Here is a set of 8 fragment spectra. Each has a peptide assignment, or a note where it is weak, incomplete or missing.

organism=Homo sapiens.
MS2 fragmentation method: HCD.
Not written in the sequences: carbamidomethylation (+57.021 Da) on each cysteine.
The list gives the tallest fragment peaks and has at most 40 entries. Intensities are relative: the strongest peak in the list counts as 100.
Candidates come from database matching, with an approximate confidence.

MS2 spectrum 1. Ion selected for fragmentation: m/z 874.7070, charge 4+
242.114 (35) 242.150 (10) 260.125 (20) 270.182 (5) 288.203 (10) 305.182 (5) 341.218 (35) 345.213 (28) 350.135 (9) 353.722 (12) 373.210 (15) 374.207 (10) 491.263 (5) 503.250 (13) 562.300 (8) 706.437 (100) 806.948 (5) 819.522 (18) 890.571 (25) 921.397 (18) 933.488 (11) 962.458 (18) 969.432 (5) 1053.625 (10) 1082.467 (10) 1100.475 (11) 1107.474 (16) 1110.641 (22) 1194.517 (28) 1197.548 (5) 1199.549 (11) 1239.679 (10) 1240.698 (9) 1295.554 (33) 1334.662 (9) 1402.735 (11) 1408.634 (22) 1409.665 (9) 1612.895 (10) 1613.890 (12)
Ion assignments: 288.203 = y2, 706.437 = y6, 353.722 = y6^2+, 819.522 = y7, 890.571 = y8, 1053.625 = y9, 1110.641 = y10, 1239.679 = y11, 1402.735 = y12, 1612.895 = y14, 806.948 = y14^2+, 503.250 = b5, 345.213 = y6-NH3^2+, 242.114 = TTG-H2O internal, 260.125 = TTG internal, 270.182 = GIV internal, 350.135 = YEG internal, 373.210 = TTGI internal, 374.207 = PIY internal, 1613.890 = y14 M+1
Possible sequences:
  SGRTTGIVMDSGDGVTHIVPIYEGYALPHAILR (highly likely)
Mass error: +0.2 ppm; Organism: Homo sapiens; Measured neutral mass: 3494.799 Da

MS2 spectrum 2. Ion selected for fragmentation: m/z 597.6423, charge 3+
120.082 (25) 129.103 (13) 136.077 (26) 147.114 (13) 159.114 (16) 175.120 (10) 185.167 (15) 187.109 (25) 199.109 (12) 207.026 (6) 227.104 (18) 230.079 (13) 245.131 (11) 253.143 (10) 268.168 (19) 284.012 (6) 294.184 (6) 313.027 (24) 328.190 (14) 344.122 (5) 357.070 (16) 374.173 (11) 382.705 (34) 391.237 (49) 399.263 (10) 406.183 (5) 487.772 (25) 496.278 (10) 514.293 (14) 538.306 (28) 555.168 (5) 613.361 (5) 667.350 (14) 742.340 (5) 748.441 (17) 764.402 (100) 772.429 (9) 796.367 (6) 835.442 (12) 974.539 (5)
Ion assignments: 147.114 = y1, 294.184 = y2, 391.237 = y3, 538.306 = y4, 667.350 = y5, 764.402 = y6, 382.705 = y6^2+, 835.442 = y7, 187.109 = b2, 399.263 = b4, 514.293 = b5, 613.361 = b6, 129.103 = y1-H2O, 268.168 = b3-H2O, 496.278 = b5-H2O, 159.114 = a2, 199.109 = PE-CO internal, 227.104 = PE internal, 230.079 = ND internal, 245.131 = FP internal, 328.190 = VLD internal, 344.122 = NDN internal, 374.173 = PEF internal, 120.082 = imm. F
Possible sequences:
  VSVLDVNDNAPEFPFK (almost certain)
Mass error: +9.2 ppm; Organism: Homo sapiens; Measured neutral mass: 1789.905 Da

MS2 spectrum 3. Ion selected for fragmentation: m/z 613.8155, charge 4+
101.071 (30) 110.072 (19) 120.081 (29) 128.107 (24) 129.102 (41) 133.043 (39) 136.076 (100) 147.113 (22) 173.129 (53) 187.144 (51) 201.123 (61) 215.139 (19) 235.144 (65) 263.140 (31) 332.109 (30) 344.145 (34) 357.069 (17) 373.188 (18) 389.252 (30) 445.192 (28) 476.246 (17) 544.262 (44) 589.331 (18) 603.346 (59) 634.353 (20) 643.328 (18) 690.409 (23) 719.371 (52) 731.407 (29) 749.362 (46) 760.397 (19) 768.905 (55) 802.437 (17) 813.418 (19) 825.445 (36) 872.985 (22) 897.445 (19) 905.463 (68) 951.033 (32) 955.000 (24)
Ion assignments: 719.371 = y12^2+, 768.905 = y13^2+, 825.445 = y14^2+, 905.463 = y15^2+, 955.000 = y16^2+, 201.123 = b2, 544.262 = b5, 643.328 = b6, 760.397 = y13-NH3^2+, 173.129 = a2, 344.145 = DDL internal, 373.188 = LVC internal, 133.043 = imm. C(cam), 136.076 = imm. Y
Possible sequences:
  VTDDLVCLVYKTDQAQ(deam)DVKKI (about even)
  VTDDLVCLVYKTDQ(deam)AQDVKKI (about even)
Organism: Homo sapiens; Measured neutral mass: 2451.233 Da

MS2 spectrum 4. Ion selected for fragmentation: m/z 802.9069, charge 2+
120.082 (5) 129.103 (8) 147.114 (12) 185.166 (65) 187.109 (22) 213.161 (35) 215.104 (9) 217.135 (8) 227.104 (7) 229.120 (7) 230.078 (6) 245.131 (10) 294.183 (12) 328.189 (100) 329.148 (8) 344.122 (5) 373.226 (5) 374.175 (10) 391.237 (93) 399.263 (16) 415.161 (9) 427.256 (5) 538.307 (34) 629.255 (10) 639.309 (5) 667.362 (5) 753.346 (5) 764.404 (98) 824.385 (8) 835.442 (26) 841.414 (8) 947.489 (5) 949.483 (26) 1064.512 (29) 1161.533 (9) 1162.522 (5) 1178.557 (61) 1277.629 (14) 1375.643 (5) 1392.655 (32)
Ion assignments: 147.114 = y1, 294.183 = y2, 391.237 = y3, 538.307 = y4, 764.404 = y6, 835.442 = y7, 949.483 = y8, 1064.512 = y9, 1178.557 = y10, 1277.629 = y11, 1392.655 = y12, 213.161 = b2, 328.189 = b3, 427.256 = b4, 841.414 = b8, 129.103 = y1-H2O, 373.226 = y3-H2O, 1161.533 = y10-NH3, 753.346 = b7-NH3, 824.385 = b8-NH3, 185.166 = a2, 399.263 = a4, 187.109 = DV-CO internal, 215.104 = DV internal, 217.135 = FP-CO internal, 227.104 = PE internal, 229.120 = LD internal, 230.078 = ND internal, 245.131 = FP internal, 329.148 = DVN internal, 344.122 = NDN internal, 374.175 = PEF internal, 415.161 = NDNA internal, 120.082 = imm. F
Possible sequences:
  VLDVNDNAPEFPFK (almost certain)
Mass error: +6.9 ppm; Organism: Homo sapiens; Measured neutral mass: 1603.799 Da

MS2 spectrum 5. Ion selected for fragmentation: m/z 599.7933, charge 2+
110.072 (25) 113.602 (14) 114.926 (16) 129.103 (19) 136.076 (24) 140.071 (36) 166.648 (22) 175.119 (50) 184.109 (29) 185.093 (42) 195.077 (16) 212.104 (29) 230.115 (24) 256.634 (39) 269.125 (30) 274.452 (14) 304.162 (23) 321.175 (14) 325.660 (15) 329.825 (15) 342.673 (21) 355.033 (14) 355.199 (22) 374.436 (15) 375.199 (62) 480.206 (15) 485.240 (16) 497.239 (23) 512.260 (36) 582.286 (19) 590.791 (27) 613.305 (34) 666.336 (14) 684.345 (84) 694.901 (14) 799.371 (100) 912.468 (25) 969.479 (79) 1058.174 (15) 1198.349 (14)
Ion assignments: 175.119 = y1, 304.162 = y2, 375.199 = y3, 512.260 = y4, 613.305 = y5, 684.345 = y6, 342.673 = y6^2+, 799.371 = y7, 969.479 = y9, 485.240 = y9^2+, 230.115 = b2, 666.336 = y6-H2O, 212.104 = b2-H2O, 269.125 = b3-H2O, 497.239 = b5-H2O, 590.791 = precursor-H2O^2+, 110.072 = imm. H
Possible sequences:
  QTGLDATHAER (almost certain)
Mass error: -1.5 ppm; Organism: Homo sapiens; Measured neutral mass: 1197.572 Da

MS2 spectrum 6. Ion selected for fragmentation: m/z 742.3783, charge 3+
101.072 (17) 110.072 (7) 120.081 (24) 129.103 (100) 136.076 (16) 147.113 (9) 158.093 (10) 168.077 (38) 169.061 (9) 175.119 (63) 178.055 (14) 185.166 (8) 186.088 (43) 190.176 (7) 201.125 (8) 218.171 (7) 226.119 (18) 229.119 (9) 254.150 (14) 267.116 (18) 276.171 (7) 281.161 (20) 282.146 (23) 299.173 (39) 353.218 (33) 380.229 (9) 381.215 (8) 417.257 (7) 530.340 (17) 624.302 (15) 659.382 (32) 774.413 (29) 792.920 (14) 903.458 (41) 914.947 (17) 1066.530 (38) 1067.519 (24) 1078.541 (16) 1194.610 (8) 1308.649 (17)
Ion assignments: 175.119 = y1, 417.257 = y3, 530.340 = y4, 659.382 = y5, 774.413 = y6, 903.458 = y7, 1066.530 = y8, 1194.610 = y9, 1308.649 = y10, 186.088 = b2, 299.173 = b3, 168.077 = b2-H2O, 169.061 = b2-NH3, 281.161 = b3-H2O, 282.146 = b3-NH3, 380.229 = b4-H2O, 381.215 = b4-NH3, 624.302 = b6-H2O, 101.072 = a1, 158.093 = a2, 201.125 = VE-CO internal, 229.119 = VE internal, 276.171 = FK internal, 120.081 = imm. F, 136.076 = imm. Y
Possible sequences:
  QGLVEDFKNKYEDEINKR (almost certain)
Mass error: +0.3 ppm; Organism: Homo sapiens; Measured neutral mass: 2224.113 Da

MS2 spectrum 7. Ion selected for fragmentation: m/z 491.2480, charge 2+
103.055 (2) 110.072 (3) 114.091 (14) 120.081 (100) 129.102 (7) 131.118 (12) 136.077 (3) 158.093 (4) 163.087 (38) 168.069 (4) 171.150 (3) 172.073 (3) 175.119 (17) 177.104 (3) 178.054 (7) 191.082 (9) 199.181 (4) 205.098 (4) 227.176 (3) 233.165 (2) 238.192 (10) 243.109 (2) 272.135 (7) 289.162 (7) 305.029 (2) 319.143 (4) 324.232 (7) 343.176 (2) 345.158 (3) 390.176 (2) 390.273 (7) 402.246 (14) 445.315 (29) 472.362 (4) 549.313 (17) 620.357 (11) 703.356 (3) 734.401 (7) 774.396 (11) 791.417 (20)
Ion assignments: 175.119 = y1, 289.162 = y2, 402.246 = y3, 549.313 = y4, 620.357 = y5, 734.401 = y6, 791.417 = y7, 191.082 = b1, 158.093 = y1-NH3, 272.135 = y2-NH3, 774.396 = y7-NH3, 163.087 = a1, 172.073 = GN internal, 243.109 = GNA internal, 390.176 = GNAF internal, 120.081 = imm. F
Possible sequences:
  (carb)-FGNAFLNR (almost certain)
Mass error: -1.4 ppm; Measured neutral mass: 980.481 Da

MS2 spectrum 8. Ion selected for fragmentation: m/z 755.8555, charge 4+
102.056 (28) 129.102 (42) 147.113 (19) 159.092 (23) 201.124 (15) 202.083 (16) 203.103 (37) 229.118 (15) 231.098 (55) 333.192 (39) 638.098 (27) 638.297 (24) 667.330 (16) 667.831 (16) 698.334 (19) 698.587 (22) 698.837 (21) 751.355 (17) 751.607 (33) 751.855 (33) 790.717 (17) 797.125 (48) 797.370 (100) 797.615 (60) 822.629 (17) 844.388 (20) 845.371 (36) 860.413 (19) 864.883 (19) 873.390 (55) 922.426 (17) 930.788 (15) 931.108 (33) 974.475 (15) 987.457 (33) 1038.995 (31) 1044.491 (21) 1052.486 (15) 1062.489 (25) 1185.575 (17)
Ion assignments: 147.113 = y1, 333.192 = y2, 922.426 = y7, 667.330 = y11^2+, 860.413 = y14^2+, 974.475 = y16^2+, 1038.995 = y17^2+, 930.788 = y23^3+, 698.334 = y23^4+, 231.098 = b2, 845.371 = b7, 844.388 = b14^2+, 129.102 = y1-H2O, 203.103 = a2, 751.355 = precursor-H2O^4+, 751.607 = precursor-NH3^4+, 102.056 = imm. E, 159.092 = imm. W, 667.831 = y11^2+ M+1, 698.587 = y23^4+ M+1, 698.837 = y23^4+ M+2, 751.855 = precursor-NH3^4+ M+1
Possible sequences:
  TENKENEVEEVKEEGPKEMTLDEWK (highly likely)
Mass error: -1.3 ppm; Organism: Homo sapiens; Measured neutral mass: 3019.393 Da